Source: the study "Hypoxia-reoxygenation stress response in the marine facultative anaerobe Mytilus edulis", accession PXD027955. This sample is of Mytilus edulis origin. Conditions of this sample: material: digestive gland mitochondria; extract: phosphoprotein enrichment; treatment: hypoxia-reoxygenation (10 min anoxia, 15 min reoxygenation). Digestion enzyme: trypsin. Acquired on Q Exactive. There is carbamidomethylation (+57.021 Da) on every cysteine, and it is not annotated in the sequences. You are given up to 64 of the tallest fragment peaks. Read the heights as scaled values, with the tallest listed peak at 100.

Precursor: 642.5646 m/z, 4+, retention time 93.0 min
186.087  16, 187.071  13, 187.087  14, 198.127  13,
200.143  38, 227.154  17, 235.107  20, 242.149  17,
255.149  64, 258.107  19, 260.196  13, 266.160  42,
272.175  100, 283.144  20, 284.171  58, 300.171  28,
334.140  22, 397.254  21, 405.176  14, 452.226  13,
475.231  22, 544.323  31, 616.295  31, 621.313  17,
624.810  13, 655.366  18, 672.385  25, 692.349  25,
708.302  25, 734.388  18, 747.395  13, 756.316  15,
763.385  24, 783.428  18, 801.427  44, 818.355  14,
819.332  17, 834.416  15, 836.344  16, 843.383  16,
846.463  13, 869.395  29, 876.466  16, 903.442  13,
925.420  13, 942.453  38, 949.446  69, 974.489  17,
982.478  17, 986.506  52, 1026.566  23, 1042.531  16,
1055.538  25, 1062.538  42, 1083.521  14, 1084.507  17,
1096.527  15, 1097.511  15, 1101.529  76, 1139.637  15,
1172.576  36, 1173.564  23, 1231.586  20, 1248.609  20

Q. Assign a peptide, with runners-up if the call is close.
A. {"WLLQGHGQAAADFADGQEQFIHK": 0.99}

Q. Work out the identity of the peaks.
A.
  284.171 y2+ +HK
  397.254 y3+ +I
  544.323 y4+ +F
  672.385 y5+ +Q
  801.427 y6+ +E
  986.506 y8+ +GQ
  1101.529 y9+ +D
  1172.576 y10+ +A
  300.171 b2+ +WL
  1062.538 b10+
  1248.609 b12+ +AD
  624.810 b12++
  266.160 y2-H2O+
  655.366 y5-NH3+
  783.428 y6-H2O+
  1083.521 y9-H2O+
  1084.507 y9-NH3+
  903.442 b8-NH3+
  452.226 b8-NH3++
  974.489 b9-NH3+
  1231.586 b12-NH3+
  616.295 b12-NH3++
  272.175 a2+
  186.087 internal-QG
  187.071 internal-AD
  242.149 internal-LQ
  258.107 internal-QE
  334.140 internal-ADF
  405.176 internal-EQF

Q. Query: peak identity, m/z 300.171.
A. m/z 300.171 is identified as b2+, representing the first 2 residues (WL), charge 1+.

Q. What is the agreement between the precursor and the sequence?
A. The calculated m/z comes out at 642.5661, for an error of -2.3 ppm.

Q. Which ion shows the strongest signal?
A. The ion observed at m/z 272.175 is a2+. It represents the first 2 residues (WL), charge 1+, minus CO.

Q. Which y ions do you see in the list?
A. y2, y3, y4, y5, y6, y8, y9 and y10.